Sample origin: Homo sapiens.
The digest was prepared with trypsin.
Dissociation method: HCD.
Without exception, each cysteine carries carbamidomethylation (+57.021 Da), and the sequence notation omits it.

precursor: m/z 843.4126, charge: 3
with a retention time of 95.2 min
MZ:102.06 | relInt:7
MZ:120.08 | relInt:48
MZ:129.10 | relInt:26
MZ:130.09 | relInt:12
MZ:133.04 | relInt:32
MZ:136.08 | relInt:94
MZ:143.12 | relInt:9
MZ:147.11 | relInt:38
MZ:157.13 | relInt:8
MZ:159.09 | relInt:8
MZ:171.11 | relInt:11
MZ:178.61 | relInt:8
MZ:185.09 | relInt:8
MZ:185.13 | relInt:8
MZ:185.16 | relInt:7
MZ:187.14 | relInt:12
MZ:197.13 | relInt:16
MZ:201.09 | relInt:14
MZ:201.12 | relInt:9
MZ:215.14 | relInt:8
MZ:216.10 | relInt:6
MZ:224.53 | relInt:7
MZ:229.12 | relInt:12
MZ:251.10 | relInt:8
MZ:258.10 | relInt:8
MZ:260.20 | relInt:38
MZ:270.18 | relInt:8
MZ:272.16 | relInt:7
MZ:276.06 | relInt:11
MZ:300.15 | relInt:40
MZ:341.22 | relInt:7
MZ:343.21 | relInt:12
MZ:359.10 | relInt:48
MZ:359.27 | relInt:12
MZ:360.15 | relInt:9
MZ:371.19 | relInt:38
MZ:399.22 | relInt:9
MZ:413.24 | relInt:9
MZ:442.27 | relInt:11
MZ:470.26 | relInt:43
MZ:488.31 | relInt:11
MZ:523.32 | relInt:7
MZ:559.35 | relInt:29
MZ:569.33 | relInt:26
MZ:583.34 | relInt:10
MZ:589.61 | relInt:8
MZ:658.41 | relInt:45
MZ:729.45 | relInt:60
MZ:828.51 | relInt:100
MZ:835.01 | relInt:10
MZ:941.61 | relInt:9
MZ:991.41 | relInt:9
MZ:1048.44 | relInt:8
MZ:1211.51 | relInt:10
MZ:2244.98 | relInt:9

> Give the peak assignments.
- 147.11: y1
- 260.20: y2
- 359.27: y3
- 488.31: y4
- 559.35: y5
- 658.41: y6
- 729.45: y7
- 828.51: y8
- 941.61: y9
- 185.13: b2
- 272.16: b3
- 1048.44: b11
- 1211.51: b12
- 129.10: y1-H2O
- 130.09: y1-NH3
- 157.13: a2
- 143.12: int(VA-CO)
- 171.11: int(VA)
- 187.14: int(TI-CO)
- 197.13: int(TI-H2O)
- 201.09: int(AE)
- 201.12: int(EV-CO)
- 215.14: int(TI)
- 216.10: int(ASG)
- 229.12: int(EV)
- 276.06: int(CD)
- 300.15: int(VAE)
- 371.19: int(AVAE)
- 399.22: int(VAEV)
- 102.06: immonium E
- 120.08: immonium F
- 133.04: immonium C(cam)
- 136.08: immonium Y

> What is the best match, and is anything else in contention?
LASGFGEDVDGYCDTIVAVAEVIK (confidence 99%)

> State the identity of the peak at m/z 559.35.
m/z 559.35 is y5: the last 5 residues (AEVIK), charge 1+.

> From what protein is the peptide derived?
Exocyst complex component 3 (EXOC3, O60645), residues 644 to 667.